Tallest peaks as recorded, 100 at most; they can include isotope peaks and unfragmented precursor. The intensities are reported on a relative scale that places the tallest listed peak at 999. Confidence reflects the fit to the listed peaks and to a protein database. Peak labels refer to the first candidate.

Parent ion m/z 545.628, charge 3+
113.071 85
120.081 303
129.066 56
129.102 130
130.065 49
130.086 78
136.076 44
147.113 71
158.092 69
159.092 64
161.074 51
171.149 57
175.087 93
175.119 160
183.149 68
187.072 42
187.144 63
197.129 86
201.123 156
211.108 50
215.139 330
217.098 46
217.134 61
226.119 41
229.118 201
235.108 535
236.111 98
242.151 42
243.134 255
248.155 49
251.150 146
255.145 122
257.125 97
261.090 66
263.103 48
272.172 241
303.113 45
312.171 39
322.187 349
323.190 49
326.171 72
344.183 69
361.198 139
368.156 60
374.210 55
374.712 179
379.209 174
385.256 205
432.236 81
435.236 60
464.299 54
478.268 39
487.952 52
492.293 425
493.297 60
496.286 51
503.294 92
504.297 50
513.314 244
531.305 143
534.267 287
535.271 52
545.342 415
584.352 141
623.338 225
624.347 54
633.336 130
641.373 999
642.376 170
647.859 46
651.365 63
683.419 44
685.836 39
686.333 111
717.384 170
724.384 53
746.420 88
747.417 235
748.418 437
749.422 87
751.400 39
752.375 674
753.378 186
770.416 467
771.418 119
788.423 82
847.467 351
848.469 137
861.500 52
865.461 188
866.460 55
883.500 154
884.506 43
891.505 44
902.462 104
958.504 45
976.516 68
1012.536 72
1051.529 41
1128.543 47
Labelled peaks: no assignments
Candidates, best first: unknown
Neutral mass: 1633.862 Da

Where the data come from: Enzyme: trypsin. Fragmentation by HCD; spectra measured on Q Exactive HF.